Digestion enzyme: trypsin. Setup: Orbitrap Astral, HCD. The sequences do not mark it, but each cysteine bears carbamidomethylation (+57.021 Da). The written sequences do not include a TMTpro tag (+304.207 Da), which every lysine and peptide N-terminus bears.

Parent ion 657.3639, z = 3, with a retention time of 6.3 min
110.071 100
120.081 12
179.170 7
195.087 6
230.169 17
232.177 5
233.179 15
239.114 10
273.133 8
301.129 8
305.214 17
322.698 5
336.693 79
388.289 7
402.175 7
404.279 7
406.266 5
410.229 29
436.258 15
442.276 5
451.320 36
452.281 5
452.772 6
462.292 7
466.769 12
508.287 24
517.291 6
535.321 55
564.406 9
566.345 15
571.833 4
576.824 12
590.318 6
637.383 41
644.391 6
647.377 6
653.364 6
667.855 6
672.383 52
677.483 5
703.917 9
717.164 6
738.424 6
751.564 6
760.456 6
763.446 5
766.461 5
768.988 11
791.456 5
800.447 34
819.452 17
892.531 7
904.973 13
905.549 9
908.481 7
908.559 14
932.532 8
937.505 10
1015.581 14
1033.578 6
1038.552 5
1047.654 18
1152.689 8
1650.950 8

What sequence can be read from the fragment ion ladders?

In neutral form, the 3+ precursor at m/z 657.3639 has a mass of 1969.070 Da.

From a start of water plus a proton (19.018), the y ions read from the C-terminal end:
y1 451.320: +432.302 = K(+304.21)
y2 566.345: +115.025 = D
y3 637.383: +71.038 = A
y4 800.447: +163.064 = Y
y5 937.505: +137.058 = H
y6 1038.552: +101.047 = T
Difference between MH+ and the last y ion: 931.53 = an unread stretch

b ions in order from the N-terminus, measured from a proton (1.007):
b1 436.258: +435.251 = M with the terminal +304.21
b2 535.321: +99.063 = V
b3 672.383: +137.062 = H
b4 819.452: +147.069 = F
b5 932.532: +113.080 = L/I
b6 1033.578: +101.046 = T

The match is MVHFLTHYADK (calculated mass 1969.074 Da). The ladders do not distinguish L from I.

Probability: 99%
Marked peaks: 110.071 = immonium H, 120.081 = immonium F, 239.114 = internal-TH, 273.133 = internal-HY-CO, 301.129 = internal-HY, 305.214 = cleaved tag, 336.693 = b3++, 402.175 = internal-THY, 410.229 = b4++, 436.258 = b1, 451.320 = y1, 466.769 = b5++, 508.287 = b6-H2O++, 517.291 = b6++, 535.321 = b2, 566.345 = y2, 576.824 = b7-H2O++, 637.383 = y3, 644.391 = a3, 672.383 = b3, 791.456 = a4, 800.447 = y4, 819.452 = b4, 932.532 = b5, 937.505 = y5, 1015.581 = b6-H2O, 1033.578 = b6, 1038.552 = y6